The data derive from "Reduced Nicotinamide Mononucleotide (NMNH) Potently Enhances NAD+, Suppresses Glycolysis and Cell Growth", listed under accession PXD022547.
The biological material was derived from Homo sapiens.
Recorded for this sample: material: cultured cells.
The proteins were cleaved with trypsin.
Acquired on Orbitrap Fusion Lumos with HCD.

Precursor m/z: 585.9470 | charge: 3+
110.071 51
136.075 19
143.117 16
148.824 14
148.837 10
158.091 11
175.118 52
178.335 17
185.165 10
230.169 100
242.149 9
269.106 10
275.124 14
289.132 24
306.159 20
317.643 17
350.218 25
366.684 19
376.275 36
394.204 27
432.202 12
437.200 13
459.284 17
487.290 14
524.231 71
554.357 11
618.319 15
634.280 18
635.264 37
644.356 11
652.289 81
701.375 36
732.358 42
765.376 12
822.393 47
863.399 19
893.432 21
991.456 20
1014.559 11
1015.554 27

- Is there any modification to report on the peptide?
  No, nothing to report.

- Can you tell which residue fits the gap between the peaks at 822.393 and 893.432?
  The spacing of 71.039 matches alanine (A), whose residue mass is 71.037.

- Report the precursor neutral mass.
  Neutral mass: 1754.819 Da; formula: (m/z − 1.00728) × 3.

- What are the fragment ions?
  imm. H = 110.071, y1-NH3+ = 158.091, y1+ = 175.118, a2+ = 185.165, int. LQ = 242.149, int. HM = 269.106, int. HH = 275.124, y2-NH3+ = 289.132, y2+ = 306.159, y5-H2O++ = 317.643, b3+ = 350.218, b7++ = 366.684, b8++ = 432.202, y3+ = 437.200, y4+ = 524.231, b5+ = 618.319, y5-H2O+ = 634.280, y5-NH3+ = 635.264, y5+ = 652.289, b7+ = 732.358, y6+ = 765.376, y7+ = 822.393, b8+ = 863.399, y8+ = 893.432, b10+ = 991.456

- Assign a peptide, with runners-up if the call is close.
  VLHHMGGMAGLQSMMR
Match confidence: 99%
Close rivals: n/a